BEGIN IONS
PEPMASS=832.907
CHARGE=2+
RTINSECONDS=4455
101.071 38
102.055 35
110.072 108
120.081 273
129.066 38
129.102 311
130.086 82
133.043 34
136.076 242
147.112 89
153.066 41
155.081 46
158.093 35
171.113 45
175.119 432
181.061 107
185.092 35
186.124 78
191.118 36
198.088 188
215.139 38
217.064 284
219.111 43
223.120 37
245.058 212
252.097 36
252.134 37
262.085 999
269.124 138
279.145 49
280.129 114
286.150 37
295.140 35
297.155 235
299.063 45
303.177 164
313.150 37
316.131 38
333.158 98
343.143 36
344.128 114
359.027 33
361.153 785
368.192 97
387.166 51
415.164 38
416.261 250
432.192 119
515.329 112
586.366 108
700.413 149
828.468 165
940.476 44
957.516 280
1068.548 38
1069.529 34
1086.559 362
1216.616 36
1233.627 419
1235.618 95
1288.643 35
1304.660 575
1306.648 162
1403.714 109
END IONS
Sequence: M[Oxidation]NVAFEEQNAVLQR (99%)
Modifications: oxidation on M1
Chemical formula: C70H113N21O24S
Calculated mass: 1663.7988 Da
Matched intensity: 73%
Cleavages seen: 12 of 13
Protein match: SWI/SNF-related matrix-associated actin-dependent regulator of chromatin subfamily E member 1-related (HMG20B, Q9P0W2)
Residues: 209-222
Species: Homo sapiens
Order not fixed by the main ion series: M1-N2
Peak annotations: 101.07 [Q immonium], 102.06 [E immonium], 120.08 [F immonium], 158.09 [y1-NH3], 171.11 [internal VA], 175.12 [y1], 191.12 [internal AF-CO], 198.09 [b2-CH4SO], 219.11 [internal AF], 245.06 [b2-NH3], 262.09 [b2], 286.15 [y2-NH3], 297.16 [b3-CH4SO], 303.18 [y2], 333.16 [a3], 343.14 [b3-H2O], 344.13 [b3-NH3], 361.15 [b3], 368.19 [b4-CH4SO], 415.16 [b4-NH3], 416.26 [y3], 432.19 [b4], 515.33 [y4], 586.37 [y5], 700.41 [y6], 828.47 [y7], 940.48 [y8-NH3], 957.52 [y8], 1068.55 [y9-H2O], 1069.53 [y9-NH3], 1086.56 [y9], 1233.63 [y10], 1304.66 [y11], 1403.71 [y12]

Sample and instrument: Sampled organism(s): Homo sapiens. Conditions of this sample: strain: primary human umbilical vein endothelial cells (HUVEC); material: cells; extract: nuclear protein fraction; treatment: untreated control; method: Q Exactive, data-dependent label-free. The protein sample was treated with trypsin for digestion. For these spectra the fragmentation method was HCD.